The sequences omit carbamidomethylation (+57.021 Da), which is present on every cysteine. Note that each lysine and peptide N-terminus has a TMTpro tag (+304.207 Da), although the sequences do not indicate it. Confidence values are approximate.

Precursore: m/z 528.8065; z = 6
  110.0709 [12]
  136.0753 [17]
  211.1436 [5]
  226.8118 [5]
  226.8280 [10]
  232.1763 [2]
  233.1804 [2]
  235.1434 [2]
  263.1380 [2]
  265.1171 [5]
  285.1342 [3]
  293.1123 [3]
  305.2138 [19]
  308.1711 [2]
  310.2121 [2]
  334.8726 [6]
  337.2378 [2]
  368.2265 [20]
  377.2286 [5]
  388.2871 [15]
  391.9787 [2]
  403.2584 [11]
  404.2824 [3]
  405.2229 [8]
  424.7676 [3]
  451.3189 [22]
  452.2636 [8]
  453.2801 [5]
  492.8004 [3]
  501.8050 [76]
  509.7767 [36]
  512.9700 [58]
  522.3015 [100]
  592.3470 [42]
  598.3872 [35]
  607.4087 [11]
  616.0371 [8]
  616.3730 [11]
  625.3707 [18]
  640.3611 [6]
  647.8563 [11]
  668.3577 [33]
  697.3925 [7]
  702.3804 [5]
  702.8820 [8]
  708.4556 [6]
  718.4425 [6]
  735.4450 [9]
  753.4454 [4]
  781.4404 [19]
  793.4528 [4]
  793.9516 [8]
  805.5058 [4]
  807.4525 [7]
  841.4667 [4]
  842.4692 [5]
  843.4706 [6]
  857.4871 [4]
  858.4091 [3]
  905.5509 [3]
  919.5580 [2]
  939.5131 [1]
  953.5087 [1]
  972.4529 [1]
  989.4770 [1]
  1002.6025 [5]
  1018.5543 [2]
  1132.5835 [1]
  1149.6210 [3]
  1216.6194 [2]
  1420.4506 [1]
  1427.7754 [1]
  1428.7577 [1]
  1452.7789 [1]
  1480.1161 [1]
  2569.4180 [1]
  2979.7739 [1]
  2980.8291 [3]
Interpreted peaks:
451.3189	y1 +K
598.3872	y2 +F
735.4450	y3 +H
368.2265	y3^2
424.7676	y4^2 +L
905.5509	y5 +G
453.2801	y5^2
1002.6025	y6 +P
501.8050	y6^2
334.8726	y6^3
647.8563	y8^2 +YE
697.3925	y9^2 +V
404.2824	b1 +V
337.2378	b3^2 +LR
452.2636	b5^2 +DD
1018.5543	b6 +D
509.7767	b6^2
1132.5835	b7 +N
522.3015	b8^3 +K
592.3470	b10^3 +PL
625.3707	b11^3 +V
793.4528	y11-H2O^2
793.9516	y11-NH3^2
211.1436	PL internal
235.1434	VY-CO internal
263.1380	VY internal
265.1171	YE-CO internal
285.1342	HF internal
293.1123	YE internal
308.1711	GLH internal
310.2121	PLV internal
405.2229	PGLH internal
110.0709	immonium H
136.0753	immonium Y
305.2138	cleaved tag
Peptide call: VLRDDDNKPLVYEPGLHFK
Probability correct: 0.99
Alternative assignments: -
Modified residues: only the fixed ones
Monoisotopic mass: 3166.7961 Da
Mass error: -0.2 ppm
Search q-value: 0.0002
Order not shown by the fragments: L2-R3, P9-L10, Y12-E13
Probably co-isolated: DTFIPTVGK/3 at m/z 529.32, with y3 607.4087, b3 668.3577, y4 708.4556, b4 781.4404, y5 805.5058

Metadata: The proteins underwent trypsin digestion. The spectra were recorded on Orbitrap Fusion Lumos.